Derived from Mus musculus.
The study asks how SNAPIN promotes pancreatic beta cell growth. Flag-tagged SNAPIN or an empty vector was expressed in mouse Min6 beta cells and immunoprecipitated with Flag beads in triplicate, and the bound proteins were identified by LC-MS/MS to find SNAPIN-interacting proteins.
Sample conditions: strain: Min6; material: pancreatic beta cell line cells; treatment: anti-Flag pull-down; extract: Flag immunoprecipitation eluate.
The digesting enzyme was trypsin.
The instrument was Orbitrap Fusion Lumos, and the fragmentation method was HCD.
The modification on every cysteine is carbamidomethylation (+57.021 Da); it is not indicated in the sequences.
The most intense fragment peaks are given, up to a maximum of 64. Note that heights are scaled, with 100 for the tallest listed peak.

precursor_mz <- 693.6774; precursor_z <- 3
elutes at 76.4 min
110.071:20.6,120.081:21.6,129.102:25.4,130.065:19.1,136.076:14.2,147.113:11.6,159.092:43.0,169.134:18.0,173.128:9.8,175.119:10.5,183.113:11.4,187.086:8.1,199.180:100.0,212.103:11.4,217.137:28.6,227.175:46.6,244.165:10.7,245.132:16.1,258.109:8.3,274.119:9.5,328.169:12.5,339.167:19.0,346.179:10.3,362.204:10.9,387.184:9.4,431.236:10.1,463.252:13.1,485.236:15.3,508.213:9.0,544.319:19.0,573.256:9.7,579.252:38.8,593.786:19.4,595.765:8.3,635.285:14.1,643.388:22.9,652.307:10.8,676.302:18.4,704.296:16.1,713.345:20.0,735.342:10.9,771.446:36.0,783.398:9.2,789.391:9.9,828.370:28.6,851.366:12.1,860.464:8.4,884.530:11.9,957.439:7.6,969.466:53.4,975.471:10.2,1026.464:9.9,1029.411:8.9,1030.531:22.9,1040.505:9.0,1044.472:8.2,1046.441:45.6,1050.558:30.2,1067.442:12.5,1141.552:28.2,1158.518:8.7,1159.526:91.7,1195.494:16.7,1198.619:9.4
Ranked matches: {"RQCQMFTDQIQVLQQR": "99%"}
Formula: C86H143N29O27S2
Calculated monoisotopic mass: 2078.0150 Da
Mass error: -2.2 ppm
Share of listed intensity explained: 17%
Backbone bonds with an ion: 10 of 15
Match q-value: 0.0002
Protein match: MORC family CW-type zinc finger protein 3 (Morc3, F7BJB9)
Protein positions: 718-733
Observed mass: 2078.010 Da
Stretches of unproven order: R1-Q4, T7-D8
Ions assigned:
110.071:20.6 "n/a",120.081:21.6 "immonium F",129.102:25.4 "n/a",130.065:19.1 "n/a",136.076:14.2 "n/a",147.113:11.6 "n/a",159.092:43.0 "n/a",169.134:18.0 "n/a",173.128:9.8 "n/a",175.119:10.5 "y1+",183.113:11.4 "n/a",187.086:8.1 "n/a",199.180:100.0 "n/a",212.103:11.4 "n/a",217.137:28.6 "n/a",227.175:46.6 "n/a",244.165:10.7 "n/a",245.132:16.1 "n/a",258.109:8.3 "n/a",274.119:9.5 "n/a",328.169:12.5 "n/a",339.167:19.0 "n/a",346.179:10.3 "n/a",362.204:10.9 "n/a",387.184:9.4 "n/a",431.236:10.1 "y3+",463.252:13.1 "n/a",485.236:15.3 "n/a",508.213:9.0 "n/a",544.319:19.0 "y4+",573.256:9.7 "b4+",579.252:38.8 "n/a",593.786:19.4 "n/a",595.765:8.3 "n/a",635.285:14.1 "n/a",643.388:22.9 "y5+",652.307:10.8 "n/a",676.302:18.4 "a5+",704.296:16.1 "b5+",713.345:20.0 "n/a",735.342:10.9 "n/a",771.446:36.0 "y6+",783.398:9.2 "n/a",789.391:9.9 "n/a",828.370:28.6 "n/a",851.366:12.1 "b6+",860.464:8.4 "n/a",884.530:11.9 "y7+",957.439:7.6 "n/a",969.466:53.4 "n/a",975.471:10.2 "n/a",1026.464:9.9 "n/a",1029.411:8.9 "n/a",1030.531:22.9 "n/a",1040.505:9.0 "n/a",1044.472:8.2 "n/a",1046.441:45.6 "n/a",1050.558:30.2 "n/a",1067.442:12.5 "b8+",1141.552:28.2 "n/a",1158.518:8.7 "n/a",1159.526:91.7 "n/a",1195.494:16.7 "b9+",1198.619:9.4 "n/a"